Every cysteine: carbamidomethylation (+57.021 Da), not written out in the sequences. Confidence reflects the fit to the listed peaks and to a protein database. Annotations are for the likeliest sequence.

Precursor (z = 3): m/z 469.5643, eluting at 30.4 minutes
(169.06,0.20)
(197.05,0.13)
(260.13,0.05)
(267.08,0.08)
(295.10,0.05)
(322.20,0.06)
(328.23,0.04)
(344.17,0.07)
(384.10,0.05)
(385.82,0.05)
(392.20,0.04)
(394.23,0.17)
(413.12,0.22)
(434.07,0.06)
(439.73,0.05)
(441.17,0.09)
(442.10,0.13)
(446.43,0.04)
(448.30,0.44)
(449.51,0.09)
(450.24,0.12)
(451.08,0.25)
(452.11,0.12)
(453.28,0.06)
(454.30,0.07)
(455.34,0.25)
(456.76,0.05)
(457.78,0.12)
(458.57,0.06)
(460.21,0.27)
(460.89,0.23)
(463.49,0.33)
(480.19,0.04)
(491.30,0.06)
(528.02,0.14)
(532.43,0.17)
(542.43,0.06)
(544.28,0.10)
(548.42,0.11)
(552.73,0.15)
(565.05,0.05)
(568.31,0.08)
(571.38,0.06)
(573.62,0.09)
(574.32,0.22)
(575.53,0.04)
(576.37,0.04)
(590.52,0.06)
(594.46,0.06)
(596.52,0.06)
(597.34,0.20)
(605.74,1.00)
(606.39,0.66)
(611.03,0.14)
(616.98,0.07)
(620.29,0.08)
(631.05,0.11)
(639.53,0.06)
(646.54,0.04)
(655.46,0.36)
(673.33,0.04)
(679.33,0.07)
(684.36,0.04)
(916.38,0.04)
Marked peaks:
605.74  y9 2+
655.46  y10 2+
463.49  parent-H2O 3+
574.32  b9 2+
169.06  a2
532.43  y8 2+
394.23  y6 2+
197.05  b2
631.05  b10 2+
544.28  y4
620.29  b5
344.17  b3
491.30  b4
260.13  y2
673.33  y5
916.38  y7
Sequences that fit: {"PVFFENEM[Oxidation]HLK": 0.98}
Molecular formula: C65H95N15O18S
Share of listed intensity explained: 37%
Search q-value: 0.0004
Specificity: one end was not made by the enzyme

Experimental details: Sample conditions: run type: standard; material: synthetic tryptic peptide pool. Run on Orbitrap Fusion ETD, fragmented with CID. MS2 resolution: low (0.5 m/z tolerance). These are synthetic peptides, not a digest.